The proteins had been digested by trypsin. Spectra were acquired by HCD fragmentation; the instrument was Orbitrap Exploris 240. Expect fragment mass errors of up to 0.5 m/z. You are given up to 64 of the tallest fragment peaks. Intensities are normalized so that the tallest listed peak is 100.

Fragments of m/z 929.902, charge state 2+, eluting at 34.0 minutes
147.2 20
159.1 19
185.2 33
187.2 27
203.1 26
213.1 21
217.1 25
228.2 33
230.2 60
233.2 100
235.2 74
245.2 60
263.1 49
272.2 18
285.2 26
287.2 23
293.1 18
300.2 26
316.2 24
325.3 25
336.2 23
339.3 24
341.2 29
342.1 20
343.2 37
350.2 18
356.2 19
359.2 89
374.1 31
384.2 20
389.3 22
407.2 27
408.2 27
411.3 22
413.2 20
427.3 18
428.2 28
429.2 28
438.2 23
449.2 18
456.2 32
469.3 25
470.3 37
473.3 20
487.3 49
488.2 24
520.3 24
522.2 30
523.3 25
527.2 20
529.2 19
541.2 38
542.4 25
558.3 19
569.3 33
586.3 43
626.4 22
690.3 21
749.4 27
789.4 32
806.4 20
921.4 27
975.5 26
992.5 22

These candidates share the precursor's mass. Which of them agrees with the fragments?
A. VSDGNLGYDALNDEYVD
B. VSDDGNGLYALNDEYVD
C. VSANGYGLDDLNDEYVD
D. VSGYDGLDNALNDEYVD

A - VSDGNLGYDALNDEYVD.

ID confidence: very high
Fragment assignments:
a2 159.1
b2 187.2
y2 233.2
b4-H2O 341.2
b4 359.2
b5-NH3 456.2
b5 473.3
a6 558.3
b6-NH3 569.3
b6 586.3
b7-NH3 626.4
b8-NH3 789.4
b8 806.4
b10-NH3 975.5
b10 992.5